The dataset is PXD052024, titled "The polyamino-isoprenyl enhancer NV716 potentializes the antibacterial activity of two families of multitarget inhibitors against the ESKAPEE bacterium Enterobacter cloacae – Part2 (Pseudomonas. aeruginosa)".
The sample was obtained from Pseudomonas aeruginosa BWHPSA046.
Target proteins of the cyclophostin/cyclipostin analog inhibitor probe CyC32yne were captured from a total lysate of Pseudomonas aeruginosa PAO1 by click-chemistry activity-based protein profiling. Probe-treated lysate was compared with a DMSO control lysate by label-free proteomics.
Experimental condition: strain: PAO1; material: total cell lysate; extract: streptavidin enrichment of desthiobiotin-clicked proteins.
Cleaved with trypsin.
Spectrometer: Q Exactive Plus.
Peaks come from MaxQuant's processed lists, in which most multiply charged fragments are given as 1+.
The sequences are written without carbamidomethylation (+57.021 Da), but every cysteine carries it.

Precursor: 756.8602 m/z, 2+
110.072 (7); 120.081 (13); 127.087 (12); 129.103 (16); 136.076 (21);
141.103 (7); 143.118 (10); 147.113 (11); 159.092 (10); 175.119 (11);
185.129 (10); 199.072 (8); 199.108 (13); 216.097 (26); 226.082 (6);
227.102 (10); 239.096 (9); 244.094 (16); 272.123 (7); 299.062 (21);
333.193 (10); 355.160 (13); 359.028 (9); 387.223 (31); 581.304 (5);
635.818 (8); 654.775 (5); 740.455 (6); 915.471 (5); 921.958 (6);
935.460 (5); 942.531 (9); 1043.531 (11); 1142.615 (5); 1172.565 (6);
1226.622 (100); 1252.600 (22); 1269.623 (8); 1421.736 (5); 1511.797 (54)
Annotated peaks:
- y1 +K, 147.113
- y2 +W, 333.193
- y4 +TF, 581.304
- y6 +YK(+43.01), 915.471
- y7 +Q, 1043.531
- y8 +E, 1172.565
- y9 +P, 1269.623
- b2 +NE, 244.094
- y1-H2O, 129.103
- y9-NH3, 1252.600
- b2-H2O, 226.082
- a2, 216.097
- int(PEQ), 355.160
- F immonium, 120.081
- Y immonium, 136.076
- W immonium, 159.092
Proposed peptide: NEPEQYK(+43.01)TFWK
Match confidence: 0.90
Next best: none close
Chemical formula: C70H97N17O21 | Calculated mass: 1511.7045 Da | Mass error: +0.9 ppm | Protein: Chaperone protein HtpG (htpG, Q9I3C5) | Protein positions: 372-382 | Taxon: Pseudomonas aeruginosa | Order not fixed by the main ion series: N1-E2, Y6-K7, T8-F9